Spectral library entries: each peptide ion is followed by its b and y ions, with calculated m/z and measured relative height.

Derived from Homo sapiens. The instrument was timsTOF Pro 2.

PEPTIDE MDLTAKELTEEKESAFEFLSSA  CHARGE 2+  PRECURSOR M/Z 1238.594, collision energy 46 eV
mz=524.27 int=100 "y5"
mz=532.24 int=81 "b5"
mz=653.31 int=52 "y6"
mz=902.47 int=91 "b8"
mz=1215.59 int=60 "y11"

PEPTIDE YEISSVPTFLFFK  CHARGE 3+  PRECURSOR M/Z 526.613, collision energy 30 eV
mz=293.11 int=85 "b2"
mz=441.25 int=51 "y3"
mz=450.25 int=90 "y7(2+)"
mz=554.33 int=100 "y4"
mz=701.40 int=38 "y5"
mz=802.45 int=45 "y6"
mz=899.50 int=79 "y7"

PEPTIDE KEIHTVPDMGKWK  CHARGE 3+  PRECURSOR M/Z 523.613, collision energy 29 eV
mz=305.17 int=43 "b5(2+)"
mz=333.19 int=71 "y2"
mz=431.22 int=48 "y7(2+)"
mz=461.29 int=38 "y3"
mz=480.75 int=63 "y8(2+)"
mz=508.29 int=58 "b4"
mz=518.31 int=28 "y4"
mz=609.34 int=70 "b5"
mz=618.82 int=51 "b11(2+)"
mz=649.35 int=53 "y5"
mz=708.40 int=56 "b6"
mz=720.87 int=40 "y12(2+)"
mz=764.38 int=100 "y6"
mz=861.43 int=91 "y7"
mz=960.50 int=34 "y8"
mz=1061.54 int=51 "y9"

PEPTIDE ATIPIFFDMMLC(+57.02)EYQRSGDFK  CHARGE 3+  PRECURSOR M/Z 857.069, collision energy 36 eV
mz=383.23 int=39 "b4"
mz=645.28 int=100 "y10(2+)"
mz=832.87 int=96 "y13(2+)"
mz=890.38 int=51 "y14(2+)"
mz=963.91 int=72 "y15(2+)"
mz=1000.48 int=77 "y8"
mz=1037.45 int=85 "y16(2+)"
mz=1129.53 int=39 "y9"
mz=1142.52 int=63 "y18(2+)"
mz=1199.06 int=7 "y19(2+)"

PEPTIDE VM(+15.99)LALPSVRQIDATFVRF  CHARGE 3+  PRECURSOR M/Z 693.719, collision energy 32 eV
mz=247.11 int=31 "b2"
mz=360.20 int=38 "b3"
mz=431.23 int=20 "b4"
mz=544.32 int=33 "b5"
mz=556.32 int=51 "b10(2+)"
mz=612.86 int=13 "b11(2+)"
mz=740.41 int=3 "y6"
mz=768.42 int=100 "y13(2+)"
mz=824.96 int=28 "y14(2+)"
mz=855.44 int=22 "y7"
mz=860.48 int=31 "y15(2+)"
mz=917.02 int=37 "y16(2+)"
mz=990.54 int=18 "y17(2+)"
mz=1096.58 int=19 "y9"

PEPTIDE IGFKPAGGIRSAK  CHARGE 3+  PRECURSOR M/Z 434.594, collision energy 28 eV
mz=380.23 int=90 "y8(2+)"
mz=461.28 int=96 "y4"
mz=492.80 int=100 "y10(2+)"
mz=578.34 int=63 "b12(2+)"
mz=594.85 int=75 "y12(2+)"
mz=671.39 int=40 "b7"
mz=688.41 int=34 "y7"
mz=759.45 int=80 "y8"
mz=856.50 int=47 "y9"

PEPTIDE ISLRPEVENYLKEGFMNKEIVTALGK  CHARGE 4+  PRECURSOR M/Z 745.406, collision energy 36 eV
mz=398.24 int=70 "b7(2+)"
mz=489.30 int=48 "y5"
mz=536.82 int=42 "y10(2+)"
mz=588.37 int=79 "y6"
mz=601.31 int=33 "b10(2+)"
mz=657.86 int=62 "b11(2+)"
mz=696.40 int=46 "b6"
mz=701.46 int=79 "y7"
mz=704.39 int=83 "y13(2+)"
mz=795.47 int=60 "b7"
mz=830.50 int=39 "y8"
mz=832.96 int=72 "y15(2+)"
mz=889.50 int=65 "y16(2+)"
mz=924.51 int=42 "b8"
mz=953.99 int=100 "b16(2+)"
mz=1011.01 int=29 "b17(2+)"
mz=1038.56 int=66 "b9"
mz=1075.06 int=56 "b18(2+)"
mz=1092.57 int=69 "y19(2+)"
mz=1201.62 int=51 "b10"

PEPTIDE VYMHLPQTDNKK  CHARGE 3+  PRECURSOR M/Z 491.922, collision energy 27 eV
mz=389.25 int=51 "y3"
mz=531.24 int=43 "b4"
mz=540.79 int=100 "y9(2+)"
mz=605.33 int=34 "y5"
mz=606.31 int=60 "y10(2+)"
mz=644.32 int=61 "b5"
mz=687.85 int=41 "y11(2+)"
mz=733.38 int=31 "y6"
mz=830.44 int=42 "y7"
mz=869.43 int=31 "b7"